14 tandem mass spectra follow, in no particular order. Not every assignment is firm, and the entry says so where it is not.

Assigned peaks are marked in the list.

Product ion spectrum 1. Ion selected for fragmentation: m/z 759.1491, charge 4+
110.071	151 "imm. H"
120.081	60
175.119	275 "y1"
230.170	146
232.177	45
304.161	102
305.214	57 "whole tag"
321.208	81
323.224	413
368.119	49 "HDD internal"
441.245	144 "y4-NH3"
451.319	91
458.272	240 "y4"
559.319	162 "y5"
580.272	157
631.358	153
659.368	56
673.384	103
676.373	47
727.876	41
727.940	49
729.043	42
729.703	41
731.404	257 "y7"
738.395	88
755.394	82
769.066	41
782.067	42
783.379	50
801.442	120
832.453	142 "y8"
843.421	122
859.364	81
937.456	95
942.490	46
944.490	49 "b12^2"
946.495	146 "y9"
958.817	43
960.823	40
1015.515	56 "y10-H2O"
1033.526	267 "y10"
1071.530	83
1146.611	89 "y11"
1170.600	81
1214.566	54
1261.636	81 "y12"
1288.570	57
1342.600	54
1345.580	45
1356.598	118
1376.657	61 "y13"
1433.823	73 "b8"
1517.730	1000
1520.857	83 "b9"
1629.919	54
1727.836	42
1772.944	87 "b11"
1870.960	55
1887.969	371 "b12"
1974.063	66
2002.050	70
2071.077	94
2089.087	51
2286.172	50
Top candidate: [TMTpro]-QK[TMTpro]EAGLSQ[Ammonia-loss]SHDDLSNTTATPSVR, probability 35%; or [TMTpro]-Q[Ammonia-loss]K[TMTpro]EAGLSQSHDDLSNTTATPSVR, probability 35%; or anything else, probability 30%
Localization is not certain.

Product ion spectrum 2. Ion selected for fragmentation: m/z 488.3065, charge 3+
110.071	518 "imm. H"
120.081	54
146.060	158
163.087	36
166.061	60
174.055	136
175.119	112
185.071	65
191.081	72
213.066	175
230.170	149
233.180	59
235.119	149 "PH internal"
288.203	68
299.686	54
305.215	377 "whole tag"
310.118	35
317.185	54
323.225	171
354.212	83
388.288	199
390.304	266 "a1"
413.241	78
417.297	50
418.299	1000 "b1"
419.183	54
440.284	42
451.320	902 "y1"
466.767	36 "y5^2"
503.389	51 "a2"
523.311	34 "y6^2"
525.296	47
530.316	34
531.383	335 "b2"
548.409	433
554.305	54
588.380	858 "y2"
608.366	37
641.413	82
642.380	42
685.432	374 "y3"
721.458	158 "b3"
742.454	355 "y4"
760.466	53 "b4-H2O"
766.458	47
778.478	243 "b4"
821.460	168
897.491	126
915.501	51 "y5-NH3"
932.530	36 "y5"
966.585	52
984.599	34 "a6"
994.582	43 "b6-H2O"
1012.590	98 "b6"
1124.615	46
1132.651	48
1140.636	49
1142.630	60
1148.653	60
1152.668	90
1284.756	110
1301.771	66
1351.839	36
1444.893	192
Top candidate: [TMTpro]-LIW[Trp->Kynurenin]GPHK[TMTpro], probability 90%

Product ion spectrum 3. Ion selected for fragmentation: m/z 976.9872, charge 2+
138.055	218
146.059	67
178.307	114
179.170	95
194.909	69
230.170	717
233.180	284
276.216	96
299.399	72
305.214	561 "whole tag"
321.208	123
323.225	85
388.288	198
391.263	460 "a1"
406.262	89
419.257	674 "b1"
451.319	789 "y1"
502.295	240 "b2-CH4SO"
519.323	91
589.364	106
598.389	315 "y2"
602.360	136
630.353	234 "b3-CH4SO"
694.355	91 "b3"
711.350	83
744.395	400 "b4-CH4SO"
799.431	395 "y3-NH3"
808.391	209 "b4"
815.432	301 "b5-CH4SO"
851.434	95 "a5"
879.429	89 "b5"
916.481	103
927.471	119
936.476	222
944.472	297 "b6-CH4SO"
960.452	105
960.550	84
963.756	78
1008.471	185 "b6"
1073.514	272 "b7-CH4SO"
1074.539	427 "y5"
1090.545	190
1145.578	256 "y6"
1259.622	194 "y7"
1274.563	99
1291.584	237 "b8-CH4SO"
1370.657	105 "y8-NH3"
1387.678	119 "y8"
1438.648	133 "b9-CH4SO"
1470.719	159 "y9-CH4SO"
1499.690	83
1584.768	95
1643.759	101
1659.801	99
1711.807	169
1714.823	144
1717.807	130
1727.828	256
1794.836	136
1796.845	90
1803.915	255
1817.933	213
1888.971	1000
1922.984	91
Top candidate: [TMTpro]-NM[Oxidation]QNAEEW[Dioxidation]FK[TMTpro], probability 90%

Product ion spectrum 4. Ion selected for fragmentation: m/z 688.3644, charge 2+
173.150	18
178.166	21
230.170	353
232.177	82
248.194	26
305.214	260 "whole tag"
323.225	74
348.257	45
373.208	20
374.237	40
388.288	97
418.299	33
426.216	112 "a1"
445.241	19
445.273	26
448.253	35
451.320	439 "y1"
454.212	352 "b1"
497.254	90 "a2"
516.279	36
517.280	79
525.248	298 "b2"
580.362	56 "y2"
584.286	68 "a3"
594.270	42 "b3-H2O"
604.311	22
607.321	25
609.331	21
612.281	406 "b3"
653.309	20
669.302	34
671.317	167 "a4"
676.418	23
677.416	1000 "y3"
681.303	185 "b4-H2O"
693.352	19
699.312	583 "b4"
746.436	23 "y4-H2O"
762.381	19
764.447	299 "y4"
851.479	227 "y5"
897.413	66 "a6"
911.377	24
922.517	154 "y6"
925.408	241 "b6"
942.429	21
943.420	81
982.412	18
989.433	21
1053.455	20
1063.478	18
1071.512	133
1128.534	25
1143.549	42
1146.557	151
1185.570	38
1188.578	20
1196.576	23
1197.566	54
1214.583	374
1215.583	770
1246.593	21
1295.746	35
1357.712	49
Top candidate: [+304.2071]-C[+45.9877]ASSPEK[+304.2071], probability 90%

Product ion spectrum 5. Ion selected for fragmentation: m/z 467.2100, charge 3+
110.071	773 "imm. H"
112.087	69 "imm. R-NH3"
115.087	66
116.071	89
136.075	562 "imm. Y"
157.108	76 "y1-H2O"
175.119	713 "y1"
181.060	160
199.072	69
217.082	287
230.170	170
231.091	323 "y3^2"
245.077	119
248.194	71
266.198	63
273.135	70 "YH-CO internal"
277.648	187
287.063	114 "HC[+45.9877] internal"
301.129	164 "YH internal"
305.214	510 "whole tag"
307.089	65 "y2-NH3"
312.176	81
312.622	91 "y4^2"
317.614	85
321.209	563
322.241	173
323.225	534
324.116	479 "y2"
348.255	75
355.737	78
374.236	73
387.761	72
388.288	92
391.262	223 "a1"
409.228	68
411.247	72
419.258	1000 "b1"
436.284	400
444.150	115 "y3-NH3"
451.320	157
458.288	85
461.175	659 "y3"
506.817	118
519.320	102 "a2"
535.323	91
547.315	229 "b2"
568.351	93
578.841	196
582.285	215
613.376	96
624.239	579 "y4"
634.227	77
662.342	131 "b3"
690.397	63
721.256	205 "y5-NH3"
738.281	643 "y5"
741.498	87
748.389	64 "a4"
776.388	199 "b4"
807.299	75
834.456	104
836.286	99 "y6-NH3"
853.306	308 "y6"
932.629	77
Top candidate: [+304.2071]-NQN[+0.9840]NYHC[+45.9877]R, probability 90%

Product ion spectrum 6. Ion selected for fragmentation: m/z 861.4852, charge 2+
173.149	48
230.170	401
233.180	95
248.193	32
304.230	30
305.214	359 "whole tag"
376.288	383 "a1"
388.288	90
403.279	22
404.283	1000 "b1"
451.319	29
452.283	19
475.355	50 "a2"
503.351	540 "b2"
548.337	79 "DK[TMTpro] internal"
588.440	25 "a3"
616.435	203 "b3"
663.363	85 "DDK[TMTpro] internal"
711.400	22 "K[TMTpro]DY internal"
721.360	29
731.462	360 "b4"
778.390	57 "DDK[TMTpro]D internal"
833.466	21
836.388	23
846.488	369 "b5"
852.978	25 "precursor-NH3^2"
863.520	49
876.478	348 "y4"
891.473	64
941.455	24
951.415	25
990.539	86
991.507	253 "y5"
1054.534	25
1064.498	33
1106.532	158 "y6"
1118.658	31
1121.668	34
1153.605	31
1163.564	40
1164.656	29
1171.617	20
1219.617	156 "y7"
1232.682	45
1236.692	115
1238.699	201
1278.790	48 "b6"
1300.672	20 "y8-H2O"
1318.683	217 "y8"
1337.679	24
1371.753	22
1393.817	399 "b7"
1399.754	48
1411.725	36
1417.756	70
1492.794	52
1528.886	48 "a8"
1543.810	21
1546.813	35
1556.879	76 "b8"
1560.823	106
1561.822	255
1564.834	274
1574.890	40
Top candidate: [TMTpro]-VVLDDK[TMTpro]DYF, probability 99%

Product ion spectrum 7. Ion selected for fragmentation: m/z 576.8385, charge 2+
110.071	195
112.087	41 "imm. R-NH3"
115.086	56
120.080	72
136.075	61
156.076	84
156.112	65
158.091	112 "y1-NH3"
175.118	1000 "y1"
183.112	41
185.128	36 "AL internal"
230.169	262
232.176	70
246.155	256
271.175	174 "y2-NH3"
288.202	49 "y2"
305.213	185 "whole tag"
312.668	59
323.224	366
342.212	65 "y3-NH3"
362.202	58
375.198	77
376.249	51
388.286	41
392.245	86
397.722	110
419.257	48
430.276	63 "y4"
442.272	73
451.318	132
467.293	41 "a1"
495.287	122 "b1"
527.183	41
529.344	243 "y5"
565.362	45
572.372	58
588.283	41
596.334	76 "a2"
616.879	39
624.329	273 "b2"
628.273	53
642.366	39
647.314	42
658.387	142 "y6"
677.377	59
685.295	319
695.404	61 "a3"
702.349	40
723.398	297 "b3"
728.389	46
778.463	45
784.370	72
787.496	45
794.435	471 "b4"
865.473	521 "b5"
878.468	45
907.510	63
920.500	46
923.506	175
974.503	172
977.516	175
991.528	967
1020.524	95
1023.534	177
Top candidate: [TMTpro]-W[Trp->Kynurenin]EVAALR, probability 90%

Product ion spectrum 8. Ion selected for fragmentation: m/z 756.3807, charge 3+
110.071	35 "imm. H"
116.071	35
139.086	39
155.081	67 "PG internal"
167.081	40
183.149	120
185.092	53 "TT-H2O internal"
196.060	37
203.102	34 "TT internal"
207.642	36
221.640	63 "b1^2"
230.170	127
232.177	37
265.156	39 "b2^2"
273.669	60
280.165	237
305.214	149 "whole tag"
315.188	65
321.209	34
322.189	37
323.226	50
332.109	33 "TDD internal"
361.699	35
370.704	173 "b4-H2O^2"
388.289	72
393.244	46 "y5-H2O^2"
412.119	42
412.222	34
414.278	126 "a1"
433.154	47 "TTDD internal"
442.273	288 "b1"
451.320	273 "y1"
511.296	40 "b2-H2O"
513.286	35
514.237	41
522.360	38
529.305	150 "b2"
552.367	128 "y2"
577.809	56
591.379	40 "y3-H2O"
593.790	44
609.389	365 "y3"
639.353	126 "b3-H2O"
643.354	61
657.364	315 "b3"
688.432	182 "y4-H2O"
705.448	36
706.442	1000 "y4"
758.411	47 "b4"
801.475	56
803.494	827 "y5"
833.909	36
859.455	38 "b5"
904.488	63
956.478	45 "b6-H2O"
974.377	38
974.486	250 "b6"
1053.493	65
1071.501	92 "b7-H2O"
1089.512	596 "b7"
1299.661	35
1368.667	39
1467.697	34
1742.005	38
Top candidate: [+304.2071]-HSQTTDDP[+15.9949]LC[+45.9877]PPGTK[+304.2071], probability 25%; or [+304.2071]-HSQTTDDPLC[+45.9877]P[+15.9949]PGTK[+304.2071], probability 10%; or anything else, probability 65%
Localization is not certain.

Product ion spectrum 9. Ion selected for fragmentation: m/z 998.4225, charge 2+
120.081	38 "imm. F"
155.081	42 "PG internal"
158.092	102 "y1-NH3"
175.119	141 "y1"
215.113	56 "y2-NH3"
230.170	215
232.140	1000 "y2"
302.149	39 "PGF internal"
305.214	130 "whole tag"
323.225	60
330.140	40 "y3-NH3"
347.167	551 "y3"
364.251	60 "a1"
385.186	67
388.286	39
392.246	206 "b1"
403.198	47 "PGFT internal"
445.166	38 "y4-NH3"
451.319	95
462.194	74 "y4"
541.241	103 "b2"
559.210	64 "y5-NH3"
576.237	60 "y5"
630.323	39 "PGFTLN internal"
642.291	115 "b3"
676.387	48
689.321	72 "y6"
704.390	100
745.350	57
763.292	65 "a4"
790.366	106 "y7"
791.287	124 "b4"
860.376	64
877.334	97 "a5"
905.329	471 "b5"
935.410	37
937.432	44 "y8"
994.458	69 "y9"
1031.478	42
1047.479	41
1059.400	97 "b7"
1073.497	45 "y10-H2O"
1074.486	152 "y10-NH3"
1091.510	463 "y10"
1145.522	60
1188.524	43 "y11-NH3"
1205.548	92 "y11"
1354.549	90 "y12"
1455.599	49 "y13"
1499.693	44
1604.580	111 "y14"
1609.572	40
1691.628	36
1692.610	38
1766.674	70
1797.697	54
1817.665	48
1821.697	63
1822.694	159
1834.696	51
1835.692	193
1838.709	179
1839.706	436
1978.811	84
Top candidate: [+304.2071]-SC[+45.9877]TC[+45.9877]NPGFTLNDDGR, probability 90%

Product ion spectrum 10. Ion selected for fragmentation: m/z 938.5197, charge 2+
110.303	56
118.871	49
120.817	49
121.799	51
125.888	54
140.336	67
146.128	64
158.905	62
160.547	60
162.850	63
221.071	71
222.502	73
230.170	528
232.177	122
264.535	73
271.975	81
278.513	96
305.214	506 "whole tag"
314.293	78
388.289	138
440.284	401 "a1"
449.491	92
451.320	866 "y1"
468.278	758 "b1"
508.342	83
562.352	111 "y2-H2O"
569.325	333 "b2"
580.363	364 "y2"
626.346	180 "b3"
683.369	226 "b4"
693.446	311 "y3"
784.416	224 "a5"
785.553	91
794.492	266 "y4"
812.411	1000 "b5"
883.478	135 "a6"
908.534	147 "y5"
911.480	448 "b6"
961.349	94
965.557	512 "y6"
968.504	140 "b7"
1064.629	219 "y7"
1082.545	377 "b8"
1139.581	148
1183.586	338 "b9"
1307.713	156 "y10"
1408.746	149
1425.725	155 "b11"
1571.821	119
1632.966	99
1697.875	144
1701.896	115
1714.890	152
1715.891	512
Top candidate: [TMTpro]-YTGGEVGNTLEK[TMTpro], probability 99%

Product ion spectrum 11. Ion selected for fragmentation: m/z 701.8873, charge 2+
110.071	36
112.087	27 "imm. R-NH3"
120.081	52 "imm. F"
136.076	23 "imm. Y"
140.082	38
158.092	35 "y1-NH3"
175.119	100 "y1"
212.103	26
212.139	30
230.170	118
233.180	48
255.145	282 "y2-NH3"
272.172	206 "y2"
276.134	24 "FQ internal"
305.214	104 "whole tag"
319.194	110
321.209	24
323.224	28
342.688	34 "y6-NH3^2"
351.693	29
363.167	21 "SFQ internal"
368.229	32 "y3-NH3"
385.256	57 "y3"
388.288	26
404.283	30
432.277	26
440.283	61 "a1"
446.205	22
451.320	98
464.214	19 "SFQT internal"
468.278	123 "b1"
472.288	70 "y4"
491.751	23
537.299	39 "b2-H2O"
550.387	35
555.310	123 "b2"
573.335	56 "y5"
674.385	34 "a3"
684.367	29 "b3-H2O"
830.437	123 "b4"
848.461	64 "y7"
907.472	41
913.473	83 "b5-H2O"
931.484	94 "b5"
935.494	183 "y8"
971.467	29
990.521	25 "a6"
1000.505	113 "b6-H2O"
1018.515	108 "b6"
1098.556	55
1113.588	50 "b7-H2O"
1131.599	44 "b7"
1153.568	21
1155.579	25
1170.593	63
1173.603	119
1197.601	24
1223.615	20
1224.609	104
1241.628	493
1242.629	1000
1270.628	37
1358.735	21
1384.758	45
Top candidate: [TMTpro]-YSFQTSLPR, probability 99%

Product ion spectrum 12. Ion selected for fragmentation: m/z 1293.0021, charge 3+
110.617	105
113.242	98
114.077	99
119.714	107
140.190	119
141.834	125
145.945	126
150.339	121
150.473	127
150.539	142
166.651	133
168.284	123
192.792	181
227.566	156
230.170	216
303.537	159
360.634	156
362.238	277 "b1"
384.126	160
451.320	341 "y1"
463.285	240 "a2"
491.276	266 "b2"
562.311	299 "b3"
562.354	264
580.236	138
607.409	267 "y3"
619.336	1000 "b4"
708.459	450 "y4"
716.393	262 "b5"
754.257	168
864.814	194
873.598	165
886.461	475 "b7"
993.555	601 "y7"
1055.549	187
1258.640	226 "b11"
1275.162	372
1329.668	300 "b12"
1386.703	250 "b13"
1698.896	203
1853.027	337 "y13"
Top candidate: [TMTpro]-GEAGPP[Oxidation]GPAGFAGPP[Oxidation]GADGQP[Oxidation]GAK[TMTpro]GEP[Oxidation]GDTGVK[TMTpro], probability 35%; or anything else, probability 65%

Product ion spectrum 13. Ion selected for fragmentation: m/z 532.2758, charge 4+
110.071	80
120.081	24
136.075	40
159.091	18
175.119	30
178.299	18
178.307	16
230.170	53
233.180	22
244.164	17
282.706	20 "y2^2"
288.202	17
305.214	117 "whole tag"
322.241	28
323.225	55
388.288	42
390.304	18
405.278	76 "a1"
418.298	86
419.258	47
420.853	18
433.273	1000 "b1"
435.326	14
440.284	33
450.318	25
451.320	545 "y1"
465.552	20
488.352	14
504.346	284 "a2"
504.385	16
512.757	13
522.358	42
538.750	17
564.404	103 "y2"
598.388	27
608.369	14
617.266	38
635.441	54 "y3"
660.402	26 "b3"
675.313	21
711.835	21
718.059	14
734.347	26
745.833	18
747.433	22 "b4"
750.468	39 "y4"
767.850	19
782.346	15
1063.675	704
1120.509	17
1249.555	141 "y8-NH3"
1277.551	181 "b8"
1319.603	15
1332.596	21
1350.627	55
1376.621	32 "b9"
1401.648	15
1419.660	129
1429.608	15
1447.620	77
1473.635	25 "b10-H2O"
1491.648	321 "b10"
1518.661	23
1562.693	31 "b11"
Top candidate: [TMTpro]-QVQSLTC[Methylthio]EVDALK[TMTpro] with a calcium ion in place of two protons (+37.947 Da); the site is not settled, probability 40%; or anything else, probability 60%

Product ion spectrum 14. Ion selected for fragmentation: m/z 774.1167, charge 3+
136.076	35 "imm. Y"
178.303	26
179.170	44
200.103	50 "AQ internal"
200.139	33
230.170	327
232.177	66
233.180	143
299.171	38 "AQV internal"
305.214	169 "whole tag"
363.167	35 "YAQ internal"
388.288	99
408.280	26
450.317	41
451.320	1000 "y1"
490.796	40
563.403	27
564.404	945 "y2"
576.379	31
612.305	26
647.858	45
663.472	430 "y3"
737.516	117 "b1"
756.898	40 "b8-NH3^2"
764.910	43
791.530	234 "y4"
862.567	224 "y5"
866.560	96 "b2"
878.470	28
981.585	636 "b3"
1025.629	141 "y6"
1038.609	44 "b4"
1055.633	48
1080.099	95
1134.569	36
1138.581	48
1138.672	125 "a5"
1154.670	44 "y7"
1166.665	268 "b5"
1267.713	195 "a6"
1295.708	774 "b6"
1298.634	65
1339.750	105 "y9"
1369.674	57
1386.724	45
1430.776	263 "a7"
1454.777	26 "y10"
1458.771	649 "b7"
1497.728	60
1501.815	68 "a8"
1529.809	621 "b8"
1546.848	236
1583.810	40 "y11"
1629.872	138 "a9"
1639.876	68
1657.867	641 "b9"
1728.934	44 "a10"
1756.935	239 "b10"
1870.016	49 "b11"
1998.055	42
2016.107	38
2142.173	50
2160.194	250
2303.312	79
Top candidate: [TMTpro]-K[TMTpro]EDGQEYAQVIK[TMTpro], probability 99%

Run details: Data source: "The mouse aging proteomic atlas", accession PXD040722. Derived from Mus musculus. Protein digestion was performed with trypsin. MS used: Orbitrap Fusion Lumos.